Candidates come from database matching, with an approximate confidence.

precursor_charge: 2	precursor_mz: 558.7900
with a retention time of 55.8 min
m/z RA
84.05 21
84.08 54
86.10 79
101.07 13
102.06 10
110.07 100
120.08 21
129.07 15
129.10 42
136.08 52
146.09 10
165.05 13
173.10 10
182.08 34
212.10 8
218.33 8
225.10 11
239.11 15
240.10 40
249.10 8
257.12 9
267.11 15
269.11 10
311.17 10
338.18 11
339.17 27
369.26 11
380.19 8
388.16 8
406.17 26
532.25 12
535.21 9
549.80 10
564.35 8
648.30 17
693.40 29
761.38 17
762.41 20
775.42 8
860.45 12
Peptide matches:
1. QQVLLEHSY | confident
PTMs: none | Formula: C50H77N13O16 | Mass error: +3.9 ppm | Bonds covered: 7 of 8 | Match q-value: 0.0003 | From protein: THAP domain-containing protein 2 (THAP2, Q9H0W7) | Location: 118-126
Peak assignments: 84.05 immonium E-18, 86.10 immonium L/I, 101.07 a1, 102.06 immonium E, 110.07 immonium H, 136.08 immonium Y, 182.08 y1, 225.10 internal HS, 239.11 b2-18, 240.10 b2-17, 249.10 internal EH-18, 257.12 b2, 267.11 internal EH, 269.11 y2, 338.18 b3-18, 339.17 b3-17, 380.19 internal LEH, 388.16 y3-18, 406.17 y3, 535.21 y4, 564.35 b5-18, 648.30 y5, 761.38 y6, 860.45 y7

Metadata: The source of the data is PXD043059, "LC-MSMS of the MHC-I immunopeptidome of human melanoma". Organism: Homo sapiens. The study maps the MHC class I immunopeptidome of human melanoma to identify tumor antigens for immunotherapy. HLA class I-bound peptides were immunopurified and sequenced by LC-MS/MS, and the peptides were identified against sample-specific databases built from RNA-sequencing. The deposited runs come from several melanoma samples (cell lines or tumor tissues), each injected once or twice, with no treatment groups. Experimental condition: extract: MHC class I immunoprecipitated peptides. Protease digestion: not performed. Acquisition instrument: orbitrap.